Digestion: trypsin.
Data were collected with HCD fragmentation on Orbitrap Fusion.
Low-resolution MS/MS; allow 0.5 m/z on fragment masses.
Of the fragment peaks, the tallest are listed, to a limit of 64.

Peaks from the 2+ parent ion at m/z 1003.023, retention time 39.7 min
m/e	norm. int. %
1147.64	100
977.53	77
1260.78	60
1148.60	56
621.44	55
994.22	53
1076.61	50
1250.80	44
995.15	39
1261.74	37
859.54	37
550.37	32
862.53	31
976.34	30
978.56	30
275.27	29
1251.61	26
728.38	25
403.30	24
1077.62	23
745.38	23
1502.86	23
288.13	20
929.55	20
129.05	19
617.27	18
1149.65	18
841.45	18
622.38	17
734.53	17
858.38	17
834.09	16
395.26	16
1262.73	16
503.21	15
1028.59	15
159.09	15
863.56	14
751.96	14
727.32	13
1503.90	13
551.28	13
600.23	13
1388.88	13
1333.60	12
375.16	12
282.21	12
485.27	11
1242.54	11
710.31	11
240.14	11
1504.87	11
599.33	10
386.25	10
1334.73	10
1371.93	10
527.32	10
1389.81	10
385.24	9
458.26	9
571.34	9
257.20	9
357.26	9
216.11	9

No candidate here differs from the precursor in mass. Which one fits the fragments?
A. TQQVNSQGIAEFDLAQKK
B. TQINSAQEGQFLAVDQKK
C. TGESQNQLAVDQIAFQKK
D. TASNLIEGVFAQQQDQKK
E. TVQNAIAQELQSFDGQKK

Answer: C

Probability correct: 99%
What each peak is: 1147.64: y10, 977.53: y8, 1260.78: y11, 1148.60: y10 M+1, 621.44: y5, 994.22: precursor-H2O^2, 1076.61: y9, 1261.74: y11 M+1, 859.54: y15^2, 550.37: y4, 862.53: y7, 978.56: y8 M+1, 275.27: y2, 728.38: b7-NH3, 403.30: y3, 1077.62: y9 M+1, 745.38: b7, 1502.86: y13, 288.13: b3, 929.55: b9, 129.05: y1-H2O, 617.27: b6, 841.45: b8-NH3, 622.38: y5 M+1, 734.53: y6, 858.38: b8, 503.21: b5, 1028.59: b10, 159.09: b2, 863.56: y7 M+1, 751.96: y13^2, 727.32: b7-H2O, 1503.90: y13 M+1, 551.28: y4 M+1, 600.23: b6-NH3, 1388.88: y12, 375.16: b4, 485.27: b5-H2O, 599.33: b6-H2O, 386.25: y3-NH3, 1389.81: y12 M+1, 385.24: y3-H2O, 257.20: y2-H2O, 357.26: b4-H2O